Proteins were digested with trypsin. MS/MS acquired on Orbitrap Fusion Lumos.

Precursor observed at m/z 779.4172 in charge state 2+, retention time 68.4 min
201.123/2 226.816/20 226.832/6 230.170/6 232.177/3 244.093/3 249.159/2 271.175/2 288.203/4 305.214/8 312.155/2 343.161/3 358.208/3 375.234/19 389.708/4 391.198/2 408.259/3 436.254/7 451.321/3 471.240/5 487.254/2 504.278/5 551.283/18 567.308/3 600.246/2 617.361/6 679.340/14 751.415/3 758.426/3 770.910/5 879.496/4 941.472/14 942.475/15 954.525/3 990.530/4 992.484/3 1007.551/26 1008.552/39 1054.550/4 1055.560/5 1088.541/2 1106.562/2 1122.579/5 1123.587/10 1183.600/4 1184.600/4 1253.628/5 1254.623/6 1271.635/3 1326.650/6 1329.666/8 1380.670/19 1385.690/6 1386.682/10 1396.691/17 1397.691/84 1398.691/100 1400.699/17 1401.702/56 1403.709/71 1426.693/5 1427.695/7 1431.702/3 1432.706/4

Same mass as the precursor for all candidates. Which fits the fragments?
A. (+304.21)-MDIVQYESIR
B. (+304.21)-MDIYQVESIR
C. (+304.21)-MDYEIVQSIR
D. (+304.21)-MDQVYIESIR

Candidate D: (+304.21)-MDQVYIESIR. b and y ions matched: 9 for A, 9 for B, 9 for C and 13 for D.

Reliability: 85%
Alternatives: (+304.21)-MDQVYIESLR, 10%
Fragment matches (top candidate):
| m/z | ion |
|---|---|
| 271.18 | y_2-NH3+ |
| 288.20 | y_2+ |
| 305.21 | intact tag |
| 343.16 | DQV internal |
| 358.21 | y_3-NH3+ |
| 375.23 | y_3+ |
| 391.20 | QVY internal |
| 408.26 | a_1+ |
| 436.25 | b_1+ |
| 487.25 | y_4-NH3+ |
| 504.28 | y_4+ |
| 551.28 | b_2+ |
| 617.36 | y_5+ |
| 679.34 | b_3+ |
| 770.91 | p-NH3++ |
| 879.50 | y_7+ |
| 941.47 | b_5+ |
| 942.48 | b_5+ M+1 |
| 990.53 | y_8-NH3+ |
| 1007.55 | y_8+ |
| 1054.55 | b_6+ |
| 1055.56 | b_6+ M+1 |
| 1122.58 | y_9+ |
| 1183.60 | b_7+ |
| 1184.60 | b_7+ M+1 |